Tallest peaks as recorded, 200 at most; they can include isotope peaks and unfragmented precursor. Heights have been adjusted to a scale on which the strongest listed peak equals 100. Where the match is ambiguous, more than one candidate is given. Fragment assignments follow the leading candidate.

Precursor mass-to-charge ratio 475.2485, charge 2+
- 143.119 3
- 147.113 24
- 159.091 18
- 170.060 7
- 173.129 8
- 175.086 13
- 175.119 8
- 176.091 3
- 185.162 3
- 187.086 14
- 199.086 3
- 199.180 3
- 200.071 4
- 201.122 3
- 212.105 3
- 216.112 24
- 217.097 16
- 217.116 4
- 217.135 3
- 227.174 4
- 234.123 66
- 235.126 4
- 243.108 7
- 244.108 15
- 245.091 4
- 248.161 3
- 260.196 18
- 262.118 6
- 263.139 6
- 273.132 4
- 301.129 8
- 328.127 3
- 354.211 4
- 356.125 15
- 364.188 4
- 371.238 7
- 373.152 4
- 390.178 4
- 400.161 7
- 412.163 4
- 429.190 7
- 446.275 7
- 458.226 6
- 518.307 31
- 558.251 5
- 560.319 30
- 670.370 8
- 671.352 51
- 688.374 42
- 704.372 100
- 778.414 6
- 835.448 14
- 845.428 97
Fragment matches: 147.113: y1, 260.196: y2, 446.275: y3, 560.319: y4, 688.374: y5, 835.448: y6, 262.118: b2, 390.178: b3, 671.352: y5-17, 244.108: b2-18, 245.091: b2-17, 373.152: b3-17, 234.123: a2, 243.108: int. QN, 273.132: int. NW-28, 301.129: int. NW, 429.190: int. QNW, 159.091: W immonium, 235.126: a2 iso1
Proposed peptide: NFQNWLK
Match probability: 0.99
Chemical formula: C45H64N12O11; Mass error: +0.7 ppm; Matched intensity: 44%; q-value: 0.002; Protein match: Transgelin-2 (TAGLN2, P37802); Residues: 51-57; Measured neutral mass: 948.482 Da

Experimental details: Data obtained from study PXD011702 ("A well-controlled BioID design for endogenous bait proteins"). The sample was prepared from Homo sapiens. Conditions of this sample: strain: HCT116; material: cells; treatment: doxorubicin and biotin; dose: doxorubicin 1 µM; biotin 50 µM; time: 24 h; medium: McCoy's 5A with dialyzed FBS; extract: streptavidin enrichment of biotinylated proteins. The peptides come from proteins digested with trypsin. The instrument used was Q Exactive. Peaks come from MaxQuant's processed lists, in which most multiply charged fragments are given as 1+.